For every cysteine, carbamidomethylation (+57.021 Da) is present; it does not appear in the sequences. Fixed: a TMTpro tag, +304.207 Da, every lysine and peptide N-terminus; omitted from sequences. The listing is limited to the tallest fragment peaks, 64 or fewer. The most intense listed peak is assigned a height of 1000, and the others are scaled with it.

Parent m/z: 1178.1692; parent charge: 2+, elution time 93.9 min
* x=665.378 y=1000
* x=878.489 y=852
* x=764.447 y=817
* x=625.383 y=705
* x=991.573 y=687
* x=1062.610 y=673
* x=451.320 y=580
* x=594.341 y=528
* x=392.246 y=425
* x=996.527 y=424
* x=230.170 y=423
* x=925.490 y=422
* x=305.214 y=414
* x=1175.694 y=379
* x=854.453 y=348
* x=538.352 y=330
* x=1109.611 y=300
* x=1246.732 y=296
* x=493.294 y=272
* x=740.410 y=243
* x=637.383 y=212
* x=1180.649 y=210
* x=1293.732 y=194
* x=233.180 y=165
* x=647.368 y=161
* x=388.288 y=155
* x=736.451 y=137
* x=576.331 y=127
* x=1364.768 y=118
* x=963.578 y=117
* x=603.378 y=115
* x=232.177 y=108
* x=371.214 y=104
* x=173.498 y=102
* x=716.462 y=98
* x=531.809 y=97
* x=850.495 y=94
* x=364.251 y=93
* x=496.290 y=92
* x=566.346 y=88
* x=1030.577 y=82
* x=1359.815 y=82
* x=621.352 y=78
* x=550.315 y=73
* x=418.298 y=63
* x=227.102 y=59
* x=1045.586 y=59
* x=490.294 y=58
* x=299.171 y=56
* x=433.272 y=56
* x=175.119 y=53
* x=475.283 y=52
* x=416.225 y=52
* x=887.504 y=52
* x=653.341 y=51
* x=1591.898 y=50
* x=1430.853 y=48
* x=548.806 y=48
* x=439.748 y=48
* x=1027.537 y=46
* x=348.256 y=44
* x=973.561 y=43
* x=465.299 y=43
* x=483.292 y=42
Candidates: {"STTAVNLALALAANDSSK": "99%"}
PTMs: only the fixed ones
Theoretical neutral mass: 2354.3302 Da
Matched intensity: 83%
Bonds covered: 17 of 17
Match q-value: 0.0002
Stretches of unproven order: none
Annotation: 451.320 = y1 | 538.352 = y2 | 625.383 = y3 | 740.410 = y4 | 854.453 = y5 | 925.490 = y6 | 996.527 = y7 | 1109.611 = y8 | 1180.649 = y9 | 1293.732 = y10 | 647.368 = y10++ | 1364.768 = y11 | 1591.898 = y13 | 392.246 = b1 | 493.294 = b2 | 594.341 = b3 | 665.378 = b4 | 764.447 = b5 | 878.489 = b6 | 991.573 = b7 | 1062.610 = b8 | 1175.694 = b9 | 1246.732 = b10 | 1359.815 = b11 | 1430.853 = b12 | 475.283 = b2-H2O | 576.331 = b3-H2O | 973.561 = b7-H2O | 1045.586 = b8-NH3 | 364.251 = a1 | 465.299 = a2 | 566.346 = a3 | 637.383 = a4 | 736.451 = a5 | 850.495 = a6 | 963.578 = a7 | 299.171 = int. NLA | 305.214 = intact tag

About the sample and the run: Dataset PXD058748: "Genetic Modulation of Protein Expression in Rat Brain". Derived from Rattus norvegicus. Recorded for this sample: material: whole brain. Enzyme: trypsin. Instrument: Orbitrap Fusion; fragmentation: HCD.